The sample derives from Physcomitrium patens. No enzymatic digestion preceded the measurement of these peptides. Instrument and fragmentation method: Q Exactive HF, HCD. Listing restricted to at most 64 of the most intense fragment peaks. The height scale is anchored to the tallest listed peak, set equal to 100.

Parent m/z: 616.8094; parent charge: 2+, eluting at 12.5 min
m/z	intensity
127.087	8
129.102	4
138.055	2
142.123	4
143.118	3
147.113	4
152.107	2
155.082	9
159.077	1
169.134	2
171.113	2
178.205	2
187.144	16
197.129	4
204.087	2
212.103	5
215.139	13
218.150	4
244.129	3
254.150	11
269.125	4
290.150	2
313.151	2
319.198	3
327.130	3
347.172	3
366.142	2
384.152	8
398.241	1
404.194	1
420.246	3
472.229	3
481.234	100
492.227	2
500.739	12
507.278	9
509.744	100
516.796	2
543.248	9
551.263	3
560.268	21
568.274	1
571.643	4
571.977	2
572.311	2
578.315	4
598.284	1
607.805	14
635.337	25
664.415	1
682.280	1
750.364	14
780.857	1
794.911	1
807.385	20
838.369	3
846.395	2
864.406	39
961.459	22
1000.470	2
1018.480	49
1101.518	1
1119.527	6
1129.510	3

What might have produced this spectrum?
LTGPGGDGASTTAK - 0.99

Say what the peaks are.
{"y1": 147.113, "y2": 218.150, "y3": 319.198, "y4": 420.246, "y5": 507.278, "y6": 578.315, "y7": 635.337, "y8": 750.364, "y9": 807.385, "y9(2+)": 404.194, "y10": 864.406, "y11": 961.459, "y11(2+)": 481.234, "y12": 1018.480, "y12(2+)": 509.744, "y13": 1119.527, "y13(2+)": 560.268, "b2": 215.139, "b7": 598.284, "y1-H2O": 129.102, "y10-H2O": 846.395, "y11-H2O(2+)": 472.229, "y12-H2O": 1000.470, "y12-H2O(2+)": 500.739, "y13-H2O": 1101.518, "y13-H2O(2+)": 551.263, "b2-H2O": 197.129, "b3-H2O": 254.150, "a2": 187.144, "precursor-H2O(2+)": 607.805, "int(GP-CO)": 127.087, "int(GP)": 155.082, "int(TG)": 159.077, "int(GPG)": 212.103, "int(GPGG)": 269.125, "int(TGPG)": 313.151, "int(PGGD)": 327.130, "int(PGGDG)": 384.152}

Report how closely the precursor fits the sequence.
The error is -0.2 ppm, given a calculated m/z of 616.8095.

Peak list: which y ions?
y1, y2, y3, y4, y5, y6, y7, y8, y9, y10, y11, y12 and y13.

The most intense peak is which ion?
The m/z 509.744 peak is y12(2+), meaning the last 12 residues (GPGGDGASTTAK), charge 2+.